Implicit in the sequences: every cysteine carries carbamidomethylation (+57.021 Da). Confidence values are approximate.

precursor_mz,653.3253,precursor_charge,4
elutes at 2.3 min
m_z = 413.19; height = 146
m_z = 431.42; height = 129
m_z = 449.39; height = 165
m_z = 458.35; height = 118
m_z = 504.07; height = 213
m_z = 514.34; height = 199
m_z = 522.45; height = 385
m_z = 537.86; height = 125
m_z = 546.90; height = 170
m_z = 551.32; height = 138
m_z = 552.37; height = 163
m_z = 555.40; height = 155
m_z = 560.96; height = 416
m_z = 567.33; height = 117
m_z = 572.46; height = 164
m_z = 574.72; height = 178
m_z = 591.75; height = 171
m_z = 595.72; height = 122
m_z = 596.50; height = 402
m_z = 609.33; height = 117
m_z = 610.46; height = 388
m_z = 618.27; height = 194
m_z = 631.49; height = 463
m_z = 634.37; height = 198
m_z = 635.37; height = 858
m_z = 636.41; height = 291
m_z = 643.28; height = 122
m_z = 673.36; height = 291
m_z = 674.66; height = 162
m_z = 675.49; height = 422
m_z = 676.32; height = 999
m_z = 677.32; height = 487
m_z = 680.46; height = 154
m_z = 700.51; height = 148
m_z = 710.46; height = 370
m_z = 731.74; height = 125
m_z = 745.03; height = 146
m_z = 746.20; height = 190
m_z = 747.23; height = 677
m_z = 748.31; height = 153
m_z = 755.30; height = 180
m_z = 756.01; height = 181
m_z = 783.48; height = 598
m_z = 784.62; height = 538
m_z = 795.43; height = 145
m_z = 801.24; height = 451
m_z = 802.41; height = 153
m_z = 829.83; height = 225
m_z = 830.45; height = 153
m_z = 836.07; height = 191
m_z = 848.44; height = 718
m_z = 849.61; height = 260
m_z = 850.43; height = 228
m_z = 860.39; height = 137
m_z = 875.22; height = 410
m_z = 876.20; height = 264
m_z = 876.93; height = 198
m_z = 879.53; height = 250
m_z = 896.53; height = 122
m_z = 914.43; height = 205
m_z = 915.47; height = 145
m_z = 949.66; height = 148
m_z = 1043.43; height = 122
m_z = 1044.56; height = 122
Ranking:
1. LDIATGETIEFAEVLM(diox)VANGEEVK, 85%
2. something unlisted, 15%
PTMs: dioxidation on M16
Chemical formula: C113H184N26O42S
Mass error: -2.3 ppm
Bonds covered: 8 of 23
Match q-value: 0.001
Stretches of unproven order: L1-A4, T5-T8, F11-A12, E13-V17, A18-N19, E21-K24
Peak identities:
631.49 b12 2+
801.24 b8
675.49 y12 2+
560.96 y5
504.07 y4
914.43 b9
746.20 y7
802.41 b8 iso1
413.19 b4
915.47 b9 iso1
1043.43 b10

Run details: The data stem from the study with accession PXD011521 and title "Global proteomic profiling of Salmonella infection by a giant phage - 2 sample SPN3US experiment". For digestion, trypsin was used. Spectrometer: LTQ Orbitrap Velos. Fragment m/z values are accurate only to about 0.5.